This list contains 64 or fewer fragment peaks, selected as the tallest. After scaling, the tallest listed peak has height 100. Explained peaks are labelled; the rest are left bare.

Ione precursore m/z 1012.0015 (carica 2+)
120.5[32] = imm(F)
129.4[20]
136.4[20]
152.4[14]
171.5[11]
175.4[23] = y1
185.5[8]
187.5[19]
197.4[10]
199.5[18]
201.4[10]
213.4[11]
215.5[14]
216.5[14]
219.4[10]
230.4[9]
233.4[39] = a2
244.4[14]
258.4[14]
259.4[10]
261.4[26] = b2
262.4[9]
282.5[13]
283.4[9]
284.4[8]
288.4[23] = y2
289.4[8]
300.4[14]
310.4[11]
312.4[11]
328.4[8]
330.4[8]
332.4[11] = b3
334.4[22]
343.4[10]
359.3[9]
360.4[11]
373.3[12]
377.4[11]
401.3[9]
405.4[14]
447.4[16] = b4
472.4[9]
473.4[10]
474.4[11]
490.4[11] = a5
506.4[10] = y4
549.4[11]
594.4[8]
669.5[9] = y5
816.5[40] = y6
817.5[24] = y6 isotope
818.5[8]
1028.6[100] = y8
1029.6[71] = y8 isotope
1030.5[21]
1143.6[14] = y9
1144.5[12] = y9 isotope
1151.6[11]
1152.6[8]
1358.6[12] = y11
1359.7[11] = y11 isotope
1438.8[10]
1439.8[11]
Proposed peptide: LFADAFSKDPDFYAFIR
Confidence: confident
Modified residues: none | Calculated mass: 2021.9887 Da | Bonds covered: 11 of 16 | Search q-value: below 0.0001 | Protein match: Modulator of FtsH protease HflC (hflC, P0ABC5) | Protein's organism: Escherichia coli | Order not fixed by the main ion series: L1-F2, A5-F6, S7-K8, P10-D11, A14-F15

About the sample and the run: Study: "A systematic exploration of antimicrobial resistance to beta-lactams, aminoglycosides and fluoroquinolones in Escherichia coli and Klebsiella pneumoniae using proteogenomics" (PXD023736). In terms of species, the sample is from Escherichia coli. Recorded for this sample: material: cell pellet; medium: Mueller-Hinton II broth; time: overnight culture. The protein sample was treated with trypsin for digestion. Acquisition details: instrument Orbitrap Fusion Lumos, fragmentation HCD. Fragment tolerance: 0.5 m/z.